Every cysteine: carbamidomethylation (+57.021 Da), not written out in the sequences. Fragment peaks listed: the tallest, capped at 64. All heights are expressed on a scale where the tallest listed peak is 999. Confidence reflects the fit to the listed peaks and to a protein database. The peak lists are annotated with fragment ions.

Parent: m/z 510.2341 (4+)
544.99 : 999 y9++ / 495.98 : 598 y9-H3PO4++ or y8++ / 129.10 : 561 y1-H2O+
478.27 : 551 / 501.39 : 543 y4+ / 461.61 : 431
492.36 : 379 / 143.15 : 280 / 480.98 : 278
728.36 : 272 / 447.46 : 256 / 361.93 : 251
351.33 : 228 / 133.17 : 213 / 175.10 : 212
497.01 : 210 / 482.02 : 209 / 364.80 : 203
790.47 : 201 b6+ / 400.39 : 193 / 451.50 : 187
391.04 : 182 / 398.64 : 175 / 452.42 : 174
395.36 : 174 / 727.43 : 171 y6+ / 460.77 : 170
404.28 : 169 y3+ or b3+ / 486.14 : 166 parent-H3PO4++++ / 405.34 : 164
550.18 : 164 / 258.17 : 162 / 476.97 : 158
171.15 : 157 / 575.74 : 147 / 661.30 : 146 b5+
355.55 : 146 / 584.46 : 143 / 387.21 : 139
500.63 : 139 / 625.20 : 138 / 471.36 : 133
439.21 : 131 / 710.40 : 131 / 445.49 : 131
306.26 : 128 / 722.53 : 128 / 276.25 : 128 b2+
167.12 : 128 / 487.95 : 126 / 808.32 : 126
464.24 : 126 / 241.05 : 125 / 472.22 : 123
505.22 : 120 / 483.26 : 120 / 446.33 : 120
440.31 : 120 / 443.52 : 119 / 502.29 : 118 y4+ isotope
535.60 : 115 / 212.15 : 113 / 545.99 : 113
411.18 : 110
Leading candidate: KFQEQECPPS(+79.97)PEPTRK, 98%
PTMs: phosphorylation on S10 | Molecular formula: C84H133N24O31PS | Theoretical neutral mass: 2036.9027 Da | Precursor error: +2.3 ppm | Backbone bonds with an ion: 6 of 15 | Taxon: Homo sapiens | Stretches of unproven order: K1-F2, Q3-Q5, P8-S10, P11-E12, P13-K16

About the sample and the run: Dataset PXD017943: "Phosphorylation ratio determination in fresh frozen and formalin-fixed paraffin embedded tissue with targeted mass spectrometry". The sample was prepared from Homo sapiens. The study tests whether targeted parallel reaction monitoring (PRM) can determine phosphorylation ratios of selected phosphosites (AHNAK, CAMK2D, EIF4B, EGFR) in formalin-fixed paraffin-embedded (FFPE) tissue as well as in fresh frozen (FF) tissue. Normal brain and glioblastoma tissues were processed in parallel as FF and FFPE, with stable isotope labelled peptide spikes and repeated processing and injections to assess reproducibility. Experimental condition: material: fresh frozen brain tissue; clinical group: normal brain. Measured on Orbitrap Fusion Lumos. Fragments were measured at unit resolution, so match them within 0.5 m/z.